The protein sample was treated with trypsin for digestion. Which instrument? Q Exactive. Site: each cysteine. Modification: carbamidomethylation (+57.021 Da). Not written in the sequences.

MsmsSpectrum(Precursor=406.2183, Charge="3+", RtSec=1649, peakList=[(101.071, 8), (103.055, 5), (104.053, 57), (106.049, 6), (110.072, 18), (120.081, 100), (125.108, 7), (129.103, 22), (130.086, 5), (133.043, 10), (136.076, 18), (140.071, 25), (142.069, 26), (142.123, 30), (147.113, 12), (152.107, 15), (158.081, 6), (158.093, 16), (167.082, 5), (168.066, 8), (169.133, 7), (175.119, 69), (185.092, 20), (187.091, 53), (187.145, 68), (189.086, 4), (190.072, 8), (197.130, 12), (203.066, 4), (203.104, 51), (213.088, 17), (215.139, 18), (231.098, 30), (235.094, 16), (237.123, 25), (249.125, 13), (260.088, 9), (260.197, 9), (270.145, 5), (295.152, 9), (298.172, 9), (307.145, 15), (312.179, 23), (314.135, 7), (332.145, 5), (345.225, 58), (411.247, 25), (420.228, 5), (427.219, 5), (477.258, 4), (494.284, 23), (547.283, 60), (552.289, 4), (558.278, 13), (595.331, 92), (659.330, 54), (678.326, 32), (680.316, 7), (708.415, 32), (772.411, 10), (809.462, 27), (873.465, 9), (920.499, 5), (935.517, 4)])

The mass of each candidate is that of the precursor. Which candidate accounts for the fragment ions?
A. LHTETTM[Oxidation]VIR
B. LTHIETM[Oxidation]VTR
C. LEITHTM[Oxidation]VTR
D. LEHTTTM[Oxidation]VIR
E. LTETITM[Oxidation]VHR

Candidate E.

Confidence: 99%
Fragment ions: 175.119 = y1 | 312.179 = y2 | 411.247 = y3 | 558.278 = y4 | 659.330 = y5 | 772.411 = y6 | 873.465 = y7 | 552.289 = y9^2 | 215.139 = b2 | 158.093 = y1-NH3 | 295.152 = y2-NH3 | 494.284 = y4-CH4SO | 595.331 = y5-CH4SO | 708.415 = y6-CH4SO | 809.462 = y7-CH4SO | 197.130 = b2-H2O | 427.219 = b4-H2O | 187.145 = a2 | 314.135 = internal TET-H2O | 332.145 = internal TET | 104.053 = immonium M | 110.072 = immonium H